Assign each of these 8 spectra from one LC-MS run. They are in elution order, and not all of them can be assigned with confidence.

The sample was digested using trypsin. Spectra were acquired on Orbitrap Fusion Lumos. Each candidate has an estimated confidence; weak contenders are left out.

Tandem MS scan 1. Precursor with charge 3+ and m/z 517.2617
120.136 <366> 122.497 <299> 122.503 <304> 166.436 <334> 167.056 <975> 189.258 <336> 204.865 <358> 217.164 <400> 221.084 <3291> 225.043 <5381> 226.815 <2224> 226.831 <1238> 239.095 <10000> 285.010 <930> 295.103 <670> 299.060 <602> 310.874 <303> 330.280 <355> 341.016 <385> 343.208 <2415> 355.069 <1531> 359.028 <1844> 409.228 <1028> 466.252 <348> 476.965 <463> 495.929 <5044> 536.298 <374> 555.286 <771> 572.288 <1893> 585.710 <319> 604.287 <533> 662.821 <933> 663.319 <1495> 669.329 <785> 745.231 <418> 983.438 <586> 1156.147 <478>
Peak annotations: y3 +APR 343.208, y5 +PD 555.286, y6 +N 669.329, b8++ 604.287, p-CH4SO+++ 495.929
Top hit: (+304.21)-RM(+15.99)TGDNPDAPR
ID confidence: 90%
Could also be: none found

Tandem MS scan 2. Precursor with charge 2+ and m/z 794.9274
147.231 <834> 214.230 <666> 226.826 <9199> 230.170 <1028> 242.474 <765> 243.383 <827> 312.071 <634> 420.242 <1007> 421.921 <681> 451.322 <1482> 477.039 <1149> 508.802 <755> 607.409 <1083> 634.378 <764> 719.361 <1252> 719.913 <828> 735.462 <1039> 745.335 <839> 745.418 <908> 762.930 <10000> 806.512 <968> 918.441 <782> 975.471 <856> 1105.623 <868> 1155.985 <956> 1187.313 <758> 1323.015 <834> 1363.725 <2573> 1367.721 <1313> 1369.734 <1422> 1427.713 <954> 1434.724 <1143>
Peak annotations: y1 +K(+304.21) 451.322, y3 +GV 607.409, y4 +Q 735.462, y5 +A 806.512, b1 +(+304.21)-D 420.242, y8-CH4SO 1105.623, b7-CH4SO 975.471, p-CH4SO++ 762.930
Top hit: (+304.21)-DSM(+15.99)EAQGVK(+304.21)
ID confidence: 90%
Could also be: none found

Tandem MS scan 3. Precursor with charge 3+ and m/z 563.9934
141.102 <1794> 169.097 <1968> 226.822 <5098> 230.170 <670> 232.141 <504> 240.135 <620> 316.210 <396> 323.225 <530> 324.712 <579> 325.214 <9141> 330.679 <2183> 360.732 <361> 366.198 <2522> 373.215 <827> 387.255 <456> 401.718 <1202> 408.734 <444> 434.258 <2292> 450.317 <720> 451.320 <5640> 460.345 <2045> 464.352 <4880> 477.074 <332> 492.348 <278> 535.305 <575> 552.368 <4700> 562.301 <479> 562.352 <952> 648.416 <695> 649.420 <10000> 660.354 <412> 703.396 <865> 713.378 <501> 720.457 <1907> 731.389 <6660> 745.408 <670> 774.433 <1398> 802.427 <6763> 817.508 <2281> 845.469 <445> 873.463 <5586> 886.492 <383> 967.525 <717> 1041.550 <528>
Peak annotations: y1 +K(+304.21) 451.320, y2 +T 552.368, y3 +P 649.420, y3++ 325.214, y4 +A 720.457, y4++ 360.732, y5 +P 817.508, b1 +(+304.21)-E 434.258, b3 +EP 660.354, b4 +A 731.389, b5 +A 802.427, b6 +A 873.463, b8 +PA 1041.550, y3-H2O++ 316.210, b4-H2O 713.378, a2 535.305, a4 703.396, a5 774.433, a6 845.469, int PA-CO 141.102, int PA 169.097, int PAA 240.135
Top hit: (+304.21)-EEPAAAPAPTK(+304.21)
ID confidence: 99%
Could also be: none found

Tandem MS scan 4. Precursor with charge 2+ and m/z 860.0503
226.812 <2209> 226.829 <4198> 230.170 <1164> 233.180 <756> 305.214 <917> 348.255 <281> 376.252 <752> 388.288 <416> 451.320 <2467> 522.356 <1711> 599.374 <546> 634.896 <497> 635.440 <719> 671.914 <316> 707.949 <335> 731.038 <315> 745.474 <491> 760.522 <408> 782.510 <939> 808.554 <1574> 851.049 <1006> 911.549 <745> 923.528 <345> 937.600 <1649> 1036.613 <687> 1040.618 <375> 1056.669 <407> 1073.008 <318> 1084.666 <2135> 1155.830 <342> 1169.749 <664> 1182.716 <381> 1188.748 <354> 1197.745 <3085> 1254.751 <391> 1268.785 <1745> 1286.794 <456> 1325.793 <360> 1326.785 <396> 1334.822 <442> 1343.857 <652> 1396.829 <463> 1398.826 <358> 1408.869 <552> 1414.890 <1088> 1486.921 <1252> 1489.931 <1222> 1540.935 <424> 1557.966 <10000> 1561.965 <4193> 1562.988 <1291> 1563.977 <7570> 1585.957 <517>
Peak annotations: y1 +K(+304.21) 451.320, y2 +A 522.356, y3 +I 635.440, y4 +F 782.510, y5 +E 911.549, y6 +K(+304.21) 1343.857, b1 +(+304.21)-A 376.252, b2 +K(+304.21) 808.554, b3 +E 937.600, b4 +F 1084.666, b5 +I 1197.745, b5++ 599.374, b6 +A 1268.785, b6++ 634.896, a1 348.255, a4 1056.669, a5 1169.749, p-H2O++ 851.049, tag ion 305.214
Top hit: (+304.21)-AK(+304.21)EFIAK(+304.21)
ID confidence: 99%
Could also be: none found

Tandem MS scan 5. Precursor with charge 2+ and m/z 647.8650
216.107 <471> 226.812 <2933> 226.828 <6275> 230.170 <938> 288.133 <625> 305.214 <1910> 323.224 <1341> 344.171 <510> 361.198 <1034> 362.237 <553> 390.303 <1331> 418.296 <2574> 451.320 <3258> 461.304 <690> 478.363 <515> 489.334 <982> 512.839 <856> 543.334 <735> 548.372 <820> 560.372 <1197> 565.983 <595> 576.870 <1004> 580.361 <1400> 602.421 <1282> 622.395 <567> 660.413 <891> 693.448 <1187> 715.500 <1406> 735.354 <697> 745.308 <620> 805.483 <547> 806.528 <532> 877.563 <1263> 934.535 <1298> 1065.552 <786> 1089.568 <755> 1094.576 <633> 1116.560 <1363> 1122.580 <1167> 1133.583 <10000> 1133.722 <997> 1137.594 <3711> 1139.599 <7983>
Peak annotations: y2 +WR 361.198, y5 +SWT 735.354, b1 +(+304.21)-G 362.237, b2 +V 461.304, b3 +V 560.372, b6 +SWT 934.535, y2-NH3 344.171, tag ion 305.214
Top hit: (+304.21)-GVVSWTWR
ID confidence: 90%
Could also be: none found

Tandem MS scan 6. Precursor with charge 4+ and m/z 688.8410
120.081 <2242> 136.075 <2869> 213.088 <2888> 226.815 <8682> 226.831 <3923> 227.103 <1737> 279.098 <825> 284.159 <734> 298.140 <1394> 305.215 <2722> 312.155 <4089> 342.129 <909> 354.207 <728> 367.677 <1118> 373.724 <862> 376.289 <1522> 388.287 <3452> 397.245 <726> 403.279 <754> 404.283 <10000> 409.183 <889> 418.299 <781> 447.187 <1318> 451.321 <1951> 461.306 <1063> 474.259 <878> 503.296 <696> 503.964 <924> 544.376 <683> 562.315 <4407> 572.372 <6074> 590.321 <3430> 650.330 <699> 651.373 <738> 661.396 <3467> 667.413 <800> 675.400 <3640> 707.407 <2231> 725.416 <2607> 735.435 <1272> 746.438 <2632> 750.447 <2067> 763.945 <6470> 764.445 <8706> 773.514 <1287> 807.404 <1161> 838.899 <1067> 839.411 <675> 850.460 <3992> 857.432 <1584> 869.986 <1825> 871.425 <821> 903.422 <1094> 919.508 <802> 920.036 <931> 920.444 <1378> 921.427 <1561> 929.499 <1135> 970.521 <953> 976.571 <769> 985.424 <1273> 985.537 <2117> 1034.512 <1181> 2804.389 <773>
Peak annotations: y4 503.296, y5 +M(+15.99) 650.330, y8 +GM(+15.99)M 985.424, y15++ 838.899, y16++ +E 903.422, b1 +(+304.21)-V 404.283, b3 +PA 572.372, b4 +Y 735.435, b5 +D 850.460, y8-CH4SO 921.427, y9-CH4SO 1034.512, y16-CH4SO++ 871.425, b6-H2O 929.499, a1 376.289, a3 544.376, int PEA 298.140, int DPE 342.129, int AEHA 409.183, int PAYD 447.187, imm. Y 136.075, tag ion 305.215
Top hit: (+304.21)-VPAYDPEAVAEHAIGM(+15.99)MM(+15.99)TLNR
ID confidence: 45%
Could also be: (+304.21)-VPAYDPEAVAEHAIGMM(+15.99)M(+15.99)TLNR, probability 40%

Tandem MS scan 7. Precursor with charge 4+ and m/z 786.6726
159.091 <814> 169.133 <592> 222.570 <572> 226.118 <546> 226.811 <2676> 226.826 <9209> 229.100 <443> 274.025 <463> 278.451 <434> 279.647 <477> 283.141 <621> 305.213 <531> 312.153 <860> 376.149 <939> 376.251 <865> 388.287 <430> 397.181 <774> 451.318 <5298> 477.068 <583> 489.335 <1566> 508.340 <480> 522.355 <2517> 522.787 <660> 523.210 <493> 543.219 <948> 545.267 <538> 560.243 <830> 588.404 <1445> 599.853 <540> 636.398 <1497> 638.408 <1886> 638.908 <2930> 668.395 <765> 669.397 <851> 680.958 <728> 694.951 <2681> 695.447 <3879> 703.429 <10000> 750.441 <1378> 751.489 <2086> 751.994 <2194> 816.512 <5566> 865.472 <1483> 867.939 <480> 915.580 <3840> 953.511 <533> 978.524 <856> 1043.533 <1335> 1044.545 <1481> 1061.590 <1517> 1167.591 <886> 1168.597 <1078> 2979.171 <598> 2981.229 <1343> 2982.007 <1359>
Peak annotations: y1 +K(+304.21) 451.318, y2 +A 522.355, y3 +N 636.398, y4 +N 750.441, y5 +D 865.472, y7 +PV 1061.590, b1 +(+304.21)-A 376.251, b2 +L 489.335, b3 +V 588.404, b4 +D 703.429, b5 +I 816.512, b6 +V 915.580, y7-NH3++ 522.787, int PQ 226.118, int PQG 283.141, int PVD 312.153, int PQGN 397.181, int PQGNY 560.243, tag ion 305.213
Top hit: (+304.21)-ALVDIVPQGNYFLM(+15.99)GGSPVDNNAK(+304.21)
ID confidence: 99%
Could also be: none found

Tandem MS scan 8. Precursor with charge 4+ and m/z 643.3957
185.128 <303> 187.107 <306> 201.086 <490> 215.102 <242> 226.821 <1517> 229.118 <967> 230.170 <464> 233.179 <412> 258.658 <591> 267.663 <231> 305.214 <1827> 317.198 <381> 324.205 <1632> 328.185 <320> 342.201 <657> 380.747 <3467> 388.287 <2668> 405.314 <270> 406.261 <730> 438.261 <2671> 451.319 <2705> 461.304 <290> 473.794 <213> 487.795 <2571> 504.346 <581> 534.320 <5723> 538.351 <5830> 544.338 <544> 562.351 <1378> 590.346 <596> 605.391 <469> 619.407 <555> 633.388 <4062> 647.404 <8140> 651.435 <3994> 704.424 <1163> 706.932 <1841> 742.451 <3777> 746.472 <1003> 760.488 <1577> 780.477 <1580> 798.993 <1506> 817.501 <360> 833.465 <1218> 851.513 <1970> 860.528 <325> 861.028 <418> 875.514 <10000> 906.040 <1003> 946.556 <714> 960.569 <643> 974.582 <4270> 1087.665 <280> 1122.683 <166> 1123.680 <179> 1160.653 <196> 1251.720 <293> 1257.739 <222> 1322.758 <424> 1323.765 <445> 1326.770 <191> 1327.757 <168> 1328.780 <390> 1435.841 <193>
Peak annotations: y1 +K(+304.21) 451.319, y2 +S 538.351, y3 +L 651.435, y4 +E 780.477, y5 +A 851.513, y7++ +EK(+304.21) 706.932, y8++ +A 742.451, y9++ +I 798.993, y11++ +DV 906.040, b1 +(+304.21)-T 406.261, b2 +Q 534.320, b3 +L 647.404, b4 +I 760.488, b5 +D 875.514, b6 +V 974.582, b7 +I 1087.665, b10++ +AEK(+304.21) 860.528, b12++ +AE 960.569, a3 619.407, int IA 185.128, int DV-CO 187.107, int AE 201.086, int DV 215.102, int ID 229.118, int IDV 328.185, int LID 342.201, int K(+304.21)A 504.346, int EK(+304.21)-H2O 544.338, int EK(+304.21) 562.351, int AEK(+304.21) 633.388, int AEK(+304.21)A 704.424, int IAEK(+304.21) 746.472, tag ion 305.214, b10++ 13C 861.028
Top hit: (+304.21)-TQLIDVIAEK(+304.21)AELSK(+304.21)
ID confidence: 99%
Could also be: none found